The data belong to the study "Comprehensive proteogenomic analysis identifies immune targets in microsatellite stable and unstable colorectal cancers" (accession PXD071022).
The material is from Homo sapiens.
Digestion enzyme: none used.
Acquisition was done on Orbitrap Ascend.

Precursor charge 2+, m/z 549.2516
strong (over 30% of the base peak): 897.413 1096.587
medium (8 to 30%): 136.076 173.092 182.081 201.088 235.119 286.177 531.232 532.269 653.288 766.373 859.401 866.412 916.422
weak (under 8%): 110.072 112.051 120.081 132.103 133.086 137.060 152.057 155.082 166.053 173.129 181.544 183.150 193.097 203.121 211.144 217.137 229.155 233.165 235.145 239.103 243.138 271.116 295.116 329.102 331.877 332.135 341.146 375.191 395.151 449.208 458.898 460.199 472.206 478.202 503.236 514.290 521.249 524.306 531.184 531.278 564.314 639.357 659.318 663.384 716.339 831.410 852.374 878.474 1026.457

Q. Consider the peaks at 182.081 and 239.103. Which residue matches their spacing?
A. The gap comes to 57.022. The residue that fits is glycine (G), residue mass 57.021.

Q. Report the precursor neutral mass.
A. The neutral mass is 1096.489 Da, from (m/z − 1.00728) × 2.

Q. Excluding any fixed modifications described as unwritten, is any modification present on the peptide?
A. Nope.

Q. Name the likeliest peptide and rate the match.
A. AEMIREEGY
Estimated confidence: near certain

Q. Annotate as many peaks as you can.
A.
y_1 182.081
y_2 239.103
y_5 653.288
y_6 766.373
y_7 897.413
y_7^2 449.208
y_8 1026.457
b_2 201.088
b_7 859.401
b_8 916.422
a_2 173.092
Imm-Y 136.076

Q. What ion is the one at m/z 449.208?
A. Ion y_7^2 is the peak at m/z 449.208: the last 7 residues (MIREEGY), charge 2+.

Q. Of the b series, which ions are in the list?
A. b2, b7 and b8.

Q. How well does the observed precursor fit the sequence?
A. The theoretical value, m/z 549.2502, yields a relative error of +2.5 ppm.

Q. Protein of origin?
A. N-acylneuraminate cytidylyltransferase (CMAS, Q8NFW8), residues 158 to 166.